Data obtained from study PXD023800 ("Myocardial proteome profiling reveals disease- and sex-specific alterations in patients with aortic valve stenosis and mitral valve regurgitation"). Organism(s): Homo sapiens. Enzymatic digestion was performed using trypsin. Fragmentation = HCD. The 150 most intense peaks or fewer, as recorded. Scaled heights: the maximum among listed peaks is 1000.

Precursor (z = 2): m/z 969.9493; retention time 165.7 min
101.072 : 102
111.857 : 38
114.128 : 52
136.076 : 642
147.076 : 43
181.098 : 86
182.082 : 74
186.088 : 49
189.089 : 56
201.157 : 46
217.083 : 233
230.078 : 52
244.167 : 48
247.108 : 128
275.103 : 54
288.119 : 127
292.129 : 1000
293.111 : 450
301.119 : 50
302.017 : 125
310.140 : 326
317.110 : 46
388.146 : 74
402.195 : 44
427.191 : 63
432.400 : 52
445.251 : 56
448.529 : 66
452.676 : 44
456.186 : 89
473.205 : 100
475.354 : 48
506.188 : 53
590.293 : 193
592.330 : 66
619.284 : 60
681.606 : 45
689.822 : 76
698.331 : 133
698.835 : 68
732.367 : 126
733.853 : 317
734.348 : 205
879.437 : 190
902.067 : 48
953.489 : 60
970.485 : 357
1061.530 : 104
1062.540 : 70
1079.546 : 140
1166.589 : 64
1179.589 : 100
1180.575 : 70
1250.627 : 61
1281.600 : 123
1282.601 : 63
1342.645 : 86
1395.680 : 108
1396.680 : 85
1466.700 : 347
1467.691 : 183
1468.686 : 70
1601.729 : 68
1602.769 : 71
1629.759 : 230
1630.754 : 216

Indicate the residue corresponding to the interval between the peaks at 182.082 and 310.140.
It works out to 128.058, which fits glutamine (Q) (residue mass 128.059).

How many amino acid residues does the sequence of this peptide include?
The peptide is 17 residues long.

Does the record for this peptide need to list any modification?
Negative.

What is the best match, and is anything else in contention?
SEAPPHIFSISDNAYQY (prob. 0.99)

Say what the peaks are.
- 182.08: y1
- 310.14: y2
- 473.21: y3
- 217.08: b2
- 288.12: b3
- 619.28: b6
- 732.37: b7
- 879.44: b8
- 1079.55: b10
- 1166.59: b11
- 1281.60: b12
- 698.33: b13^2
- 1466.70: b14
- 733.85: b14^2
- 1629.76: b15
- 292.13: y2-H2O
- 293.11: y2-NH3
- 1061.53: b10-H2O
- 689.82: b13-NH3^2
- 189.09: a2
- 186.09: NA internal
- 230.08: DN internal
- 317.11: SDN internal
- 388.15: SDNA internal
- 592.33: PPHIF internal
- 101.07: imm(Q)
- 136.08: imm(Y)
- 698.84: b13^2+i
- 734.35: b14^2+i
- 1062.54: b10-H2O+i
- 1282.60: b12+i
- 1467.69: b14+i
- 1468.69: b14+2i
- 1630.75: b15+i

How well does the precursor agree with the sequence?
By calculation the m/z is 969.9471, which means an error of +2.3 ppm.